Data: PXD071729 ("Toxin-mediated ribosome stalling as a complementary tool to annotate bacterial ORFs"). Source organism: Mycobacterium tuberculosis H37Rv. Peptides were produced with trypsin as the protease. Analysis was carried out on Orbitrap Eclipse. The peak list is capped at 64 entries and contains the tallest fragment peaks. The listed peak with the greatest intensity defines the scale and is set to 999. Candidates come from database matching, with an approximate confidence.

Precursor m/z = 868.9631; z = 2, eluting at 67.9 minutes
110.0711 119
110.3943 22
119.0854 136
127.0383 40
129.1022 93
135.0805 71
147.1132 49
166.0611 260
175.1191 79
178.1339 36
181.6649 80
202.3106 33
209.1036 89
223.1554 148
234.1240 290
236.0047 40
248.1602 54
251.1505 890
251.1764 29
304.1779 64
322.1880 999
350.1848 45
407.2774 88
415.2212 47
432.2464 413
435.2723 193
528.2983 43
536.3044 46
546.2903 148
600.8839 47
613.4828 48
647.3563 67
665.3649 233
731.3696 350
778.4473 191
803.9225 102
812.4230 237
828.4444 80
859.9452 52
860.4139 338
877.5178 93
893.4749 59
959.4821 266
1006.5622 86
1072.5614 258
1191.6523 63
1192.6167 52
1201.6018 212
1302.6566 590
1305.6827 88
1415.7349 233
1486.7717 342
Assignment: IHAITELVEGQNPSTK [99%]
Mods: none; Molecular formula: C75H125N21O26; Calculated mass: 1735.9105 Da; Precursor mass error: +0.7 ppm; Protein match: Large ribosomal subunit protein uL4 (rplD, P9WH85); Residues: 130-145
Fragment annotation:
y1	147.1132
y2	248.1602
y4	432.2464
y5	546.2903
y7	731.3696
y8	860.4139
y9	959.4821
y10	1072.5614
y11	1201.6018
y12	1302.6566
y13	1415.7349
y14	1486.7717
y15^2	812.4230
b2	251.1505
b3	322.1880
b4	435.2723
b6	665.3649
b7	778.4473
b8	877.5178
b9	1006.5622
b12	1305.6827
y1-H2O	129.1022
y4-NH3	415.2212
b3-H2O	304.1779
b6-H2O	647.3563
a2	223.1554
a4	407.2774
int HA	209.1036
immonium H	110.0711